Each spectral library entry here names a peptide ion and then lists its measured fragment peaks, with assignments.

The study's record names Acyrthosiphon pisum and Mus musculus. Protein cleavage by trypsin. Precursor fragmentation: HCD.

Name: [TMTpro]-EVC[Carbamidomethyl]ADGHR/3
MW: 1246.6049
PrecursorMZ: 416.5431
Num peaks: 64
110.0713 18 imm(H)
112.0870 5 imm(R-NH3)
113.0710 3
115.0866 4
116.0165 11
116.0707 4
136.0758 4
141.1023 19
143.1179 8
153.1387 6
156.5926 3 y2²⁺
158.0924 9 y1-NH3
169.0972 10
175.1190 39 y1
178.0532 3
181.1338 3
185.0921 33
185.1027 6 y3²⁺
195.0878 5 int. GH
204.0801 4
210.0254 6
213.0871 25
230.1703 8
242.6166 3 y4²⁺
244.1639 5
276.1668 18
295.1516 3 y2-NH3
305.2147 17 tag ion
310.2087 44
312.1783 4 y2
323.2254 6
352.1731 3 y3-NH3
369.1995 47 y3
388.2884 6
406.2626 12 a1
433.2534 4
434.2572 100 b1
451.3202 55
464.2874 3
467.1988 3 y4-NH3
484.2265 27 y4
486.2596 4
487.3200 3
505.3305 10 a2
511.2973 4
513.2576 10
515.3151 4 b2-H2O
522.3572 64
533.3254 43 b2
537.2535 4 b7²⁺
546.3141 3
550.3525 4
555.2635 32 y5
602.3471 13
619.4100 45
675.8168 8
693.3564 7 b3
698.2662 4 y6-NH3
715.2937 19 y6
718.3658 3
734.4369 7
866.4689 3
936.4394 3 b6
938.4339 3
Match confidence: secure, 99%

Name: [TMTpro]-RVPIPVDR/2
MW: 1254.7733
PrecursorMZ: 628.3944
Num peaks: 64
110.0713 26
112.0870 6 imm(R-NH3)
115.0212 7
115.0866 8
116.0706 6
120.0808 100
136.0757 11
147.1129 6
158.0923 5 y1-NH3
160.0427 9
167.0816 7
175.1190 81 y1
176.1071 29
178.0533 52
185.0921 10
202.1186 5
210.0254 22
221.1286 19
230.1705 7
242.1500 5
244.1658 22
249.1236 5
256.1293 5
258.0909 15
298.1221 13
305.2147 8 tag ion
316.1326 15
387.2061 8
415.2015 8
421.1543 19
451.3200 10
458.2423 5
461.3161 12 b1
469.2411 6 y4-NH3
486.2379 7
486.2668 7 y4
488.1452 5
512.2532 5
534.2384 9
541.3387 23 b7²⁺
543.3572 8 b2-NH3
550.3438 9
557.2755 7
598.3784 14
607.3838 10
611.3671 18
619.3888 27 precursor-H2O²⁺
619.8813 86 precursor-NH3²⁺
696.4035 14 y6
742.5255 7 a4
753.4944 10 b4-NH3
770.5220 6 b4
777.3970 19
795.4722 12 y7
926.5510 9
1009.6835 8
1040.6318 6
1080.6298 6
1081.6714 56 b7
1082.6487 18
1083.6383 23
1098.6064 13
1099.5908 8
1099.6796 6
Match confidence: probable, 90%

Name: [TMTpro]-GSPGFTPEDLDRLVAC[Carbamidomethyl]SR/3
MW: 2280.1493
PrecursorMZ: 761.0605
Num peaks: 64
110.0712 13
112.0869 4 imm(R-NH3)
118.1706 4
118.2262 5
120.0807 29 imm(F)
136.0756 8
155.0814 4 int. PG
158.0923 4 y1-NH3
175.1189 19 y1
178.0531 4
230.1702 9
262.1509 5 y2
263.1390 20
305.2144 5 tag ion
334.1761 5
342.1293 4 int. PED
362.2359 5 b1
421.2734 4 a2
431.2395 17 y7²⁺
449.2680 15 b2
451.3202 5
493.2190 9 y4
545.2953 26 y9²⁺
589.3669 4
592.2874 7 y5
602.8091 9 y10²⁺
603.3431 17 b4
690.4142 9
705.3713 14 y6
715.8563 6 y12²⁺
722.4152 6 a5
746.7160 5
750.4108 14 b5
755.3875 6 precursor-NH3³⁺
794.4047 4
844.4457 8 y7-NH3
851.4582 11 b6
861.4725 11 y7
886.5370 5
916.9515 12 y16²⁺
917.4531 22 y16²⁺+i
959.4724 6 y8-NH3
989.4793 5
1018.0023 4
1026.4972 5
1027.0023 9
1037.4585 4
1041.5117 7
1046.0083 3
1054.0151 5
1054.5139 19
1060.5154 6
1061.0159 15
1062.5203 11
1063.0223 50
1063.5231 100
1072.5592 6 y9-NH3
1077.0195 4
1077.5198 6
1089.5842 7 y9
1187.5852 4 y10-NH3
1192.5807 4 b9
1370.6658 5
1413.6803 15 y12-NH3
Match confidence: secure, 99%